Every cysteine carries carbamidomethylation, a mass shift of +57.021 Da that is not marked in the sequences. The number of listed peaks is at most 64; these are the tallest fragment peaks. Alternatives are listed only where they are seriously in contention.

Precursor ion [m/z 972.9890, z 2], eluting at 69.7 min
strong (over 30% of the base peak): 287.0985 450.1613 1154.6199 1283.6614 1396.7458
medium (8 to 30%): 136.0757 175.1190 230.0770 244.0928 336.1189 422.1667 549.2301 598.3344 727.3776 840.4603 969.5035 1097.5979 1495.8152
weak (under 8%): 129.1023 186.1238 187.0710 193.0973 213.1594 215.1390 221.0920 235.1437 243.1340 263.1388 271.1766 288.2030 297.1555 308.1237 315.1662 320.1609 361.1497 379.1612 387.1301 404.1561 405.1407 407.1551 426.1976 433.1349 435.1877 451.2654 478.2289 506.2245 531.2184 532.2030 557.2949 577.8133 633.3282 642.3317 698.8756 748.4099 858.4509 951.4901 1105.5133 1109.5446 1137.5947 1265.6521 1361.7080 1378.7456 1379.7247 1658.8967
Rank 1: [Carbamyl]-ADGYVLEGKELEFYLR
Reliability: firm, 99%
Runners-up: none
Monoisotopic mass: 1943.9629 Da | Error: +0.3 ppm | Order not shown by the fragments: A1-D2
Labelled peaks:
136.0757: imm(Y)
175.1190: y1+
186.1238: internal GK
187.0710: internal EG
193.0973: internal GY-CO
213.1594: internal VL
215.1390: internal LE-CO
221.0920: internal GY
230.0770: b2+
235.1437: internal YV-CO
243.1340: internal LE
263.1388: internal YV
271.1766: y2-NH3+
287.0985: b3+
288.2030: y2+
297.1555: internal EGK-H2O
315.1662: internal EGK
320.1609: internal GYV
336.1189: internal DGY
422.1667: a4+
435.1877: internal DGYV
450.1613: b4+
451.2654: y3+
531.2184: b5-H2O+
549.2301: b5+
577.8133: y9++
598.3344: y4+
633.3282: y10-H2O++
642.3317: y10++
698.8756: y11++
727.3776: y5+
748.4099: y12++
840.4603: y6+
858.4509: y14++
951.4901: y7-H2O+
969.5035: y7+
1097.5979: y8+
1105.5133: b10+
1137.5947: y9-NH3+
1154.6199: y9+
1265.6521: y10-H2O+
1283.6614: y10+
1378.7456: y11-H2O+
1379.7247: y11-NH3+
1396.7458: y11+
1495.8152: y12+

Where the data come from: Sample organism: Homo sapiens. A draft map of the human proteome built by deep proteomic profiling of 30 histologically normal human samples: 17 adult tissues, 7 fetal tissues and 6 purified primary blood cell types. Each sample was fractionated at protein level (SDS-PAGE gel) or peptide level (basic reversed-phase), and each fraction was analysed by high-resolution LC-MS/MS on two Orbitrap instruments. Experimental condition: clinical group: histologically normal; time: fetal; material: ovary; extract: basic reversed-phase peptide fractionation; method: basic reversed-phase fractionation, LTQ Orbitrap Elite; fraction: 23. The protease here was trypsin. Peptide fragmentation: HCD.